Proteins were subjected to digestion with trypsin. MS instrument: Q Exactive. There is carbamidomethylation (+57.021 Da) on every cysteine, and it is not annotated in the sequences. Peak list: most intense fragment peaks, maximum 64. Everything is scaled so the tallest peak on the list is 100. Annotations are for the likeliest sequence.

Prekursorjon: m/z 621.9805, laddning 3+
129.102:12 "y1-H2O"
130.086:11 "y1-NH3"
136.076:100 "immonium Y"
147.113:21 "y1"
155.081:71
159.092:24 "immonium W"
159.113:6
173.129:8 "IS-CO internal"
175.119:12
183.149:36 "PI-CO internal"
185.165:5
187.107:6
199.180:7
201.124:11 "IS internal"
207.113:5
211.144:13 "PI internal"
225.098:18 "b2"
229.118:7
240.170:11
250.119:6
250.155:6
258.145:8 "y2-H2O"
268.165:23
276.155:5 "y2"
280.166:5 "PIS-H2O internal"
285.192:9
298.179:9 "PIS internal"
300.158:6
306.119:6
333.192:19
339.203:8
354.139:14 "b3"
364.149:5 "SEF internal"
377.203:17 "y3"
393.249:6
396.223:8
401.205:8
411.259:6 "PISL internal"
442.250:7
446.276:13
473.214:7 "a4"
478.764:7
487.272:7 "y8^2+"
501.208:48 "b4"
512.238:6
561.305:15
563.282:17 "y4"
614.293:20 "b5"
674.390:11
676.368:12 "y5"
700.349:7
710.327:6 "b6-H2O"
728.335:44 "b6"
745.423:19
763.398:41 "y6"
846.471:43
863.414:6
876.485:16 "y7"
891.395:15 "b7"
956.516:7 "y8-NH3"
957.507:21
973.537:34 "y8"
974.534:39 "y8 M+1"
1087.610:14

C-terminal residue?
K (lysine).

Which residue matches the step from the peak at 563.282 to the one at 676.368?
The gap is 113.086, which matches leucine or isoleucine (L/I), residue mass 113.084.

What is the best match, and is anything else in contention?
  HSEFINYPISLWTEK (0.99)